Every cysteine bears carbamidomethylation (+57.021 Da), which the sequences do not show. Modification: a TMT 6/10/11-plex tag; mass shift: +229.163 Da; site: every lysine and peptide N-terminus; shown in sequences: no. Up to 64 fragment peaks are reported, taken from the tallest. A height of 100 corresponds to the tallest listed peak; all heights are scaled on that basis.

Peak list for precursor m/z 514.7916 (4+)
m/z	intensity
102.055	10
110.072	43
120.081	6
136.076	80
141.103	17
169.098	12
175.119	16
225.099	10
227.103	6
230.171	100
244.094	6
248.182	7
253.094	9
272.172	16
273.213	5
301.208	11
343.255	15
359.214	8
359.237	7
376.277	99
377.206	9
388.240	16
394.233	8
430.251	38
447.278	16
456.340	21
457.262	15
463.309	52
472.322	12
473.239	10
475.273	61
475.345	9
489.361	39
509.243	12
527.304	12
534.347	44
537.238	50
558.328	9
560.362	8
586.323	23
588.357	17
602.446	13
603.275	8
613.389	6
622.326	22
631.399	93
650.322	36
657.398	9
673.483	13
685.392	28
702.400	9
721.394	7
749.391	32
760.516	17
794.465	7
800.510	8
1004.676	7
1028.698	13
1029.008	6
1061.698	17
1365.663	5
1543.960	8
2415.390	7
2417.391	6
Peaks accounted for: 230.17 (whole tag); 376.28 (y1); 475.27 (b3); 110.07 (imm. H); 489.36 (y2); 760.52 (y5); 588.36 (b4); 447.28 (a3); 388.24 (b2); 457.26 (b3-H2O); 602.45 (y3); 673.48 (y4); 301.21 (b1); 102.06 (imm. E); 702.40 (b5); 560.36 (a4); 273.21 (a1); 1365.66 (b11-H2O)
Call: ASSLNENVDHSALLK (prob. 99%)
Mods: only the fixed ones | Calculated mass: 2055.1366 Da | Error: +0.3 ppm | Bond coverage: 10 of 14 | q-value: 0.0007 | Species: Homo sapiens | Measured neutral mass: 2055.137 Da

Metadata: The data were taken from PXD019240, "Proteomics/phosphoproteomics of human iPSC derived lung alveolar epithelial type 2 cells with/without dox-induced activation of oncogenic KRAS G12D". The sample under study is from Homo sapiens. Experimental condition: strain: iPSC line with NKX2-1 GFP and SFTPC tdTomato reporters; material: iPSC-derived alveolar epithelial type 2 cells; genotype: doxycycline-inducible KRAS G12D in AAVS1; extract: whole proteome; tmt mix: doxycycline vs vehicle. Proteins were cut into peptides with trypsin. Measured on Q Exactive HF-X. Multiply charged fragments may be listed at their singly charged m/z, since the data were charge-deconvoluted.